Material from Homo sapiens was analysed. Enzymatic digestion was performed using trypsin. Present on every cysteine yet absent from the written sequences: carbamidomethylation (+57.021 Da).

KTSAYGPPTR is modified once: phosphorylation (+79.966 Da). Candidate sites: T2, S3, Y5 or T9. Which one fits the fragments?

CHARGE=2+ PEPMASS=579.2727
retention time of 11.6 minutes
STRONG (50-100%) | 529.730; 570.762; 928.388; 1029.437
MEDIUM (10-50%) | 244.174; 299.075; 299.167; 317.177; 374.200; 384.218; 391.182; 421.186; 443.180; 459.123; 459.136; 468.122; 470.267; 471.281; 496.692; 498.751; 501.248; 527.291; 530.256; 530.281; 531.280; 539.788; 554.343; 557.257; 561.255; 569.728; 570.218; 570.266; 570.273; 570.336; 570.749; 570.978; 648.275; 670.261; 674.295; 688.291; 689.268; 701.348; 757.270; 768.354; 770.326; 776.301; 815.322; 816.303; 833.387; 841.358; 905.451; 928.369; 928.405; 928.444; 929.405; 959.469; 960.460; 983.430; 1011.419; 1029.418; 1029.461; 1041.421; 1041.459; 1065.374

The modification is on Y5: KTSAY[Phospho]GPPTR. Ion(s) y7 2+ at 421.186, y6 at 770.326 and y7 at 841.358: match for Y5, no match for S3. y6 at 770.326, y7 at 841.358 and y8 at 928.388 can be matched with the modification on Y5, but not with it on T2. The signal assigned to y4 at 470.267 and y5 at 527.291 is compatible with Y5 and not with T9.

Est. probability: 0.99
What each peak is:
m/z 299.17: b3-H2O
m/z 317.18: b3
m/z 421.19: y7 2+
m/z 459.12: internal SAY[Phospho]G
m/z 470.27: y4
m/z 527.29: y5
m/z 530.28: precursor-H3PO4 2+
m/z 570.27: precursor-H2O 2+
m/z 570.76: precursor-NH3 2+
m/z 670.26: b6-H2O
m/z 770.33: y6
m/z 841.36: y7
m/z 928.39: y8
m/z 983.43: b9
m/z 1011.42: y9-H2O
m/z 1029.44: y9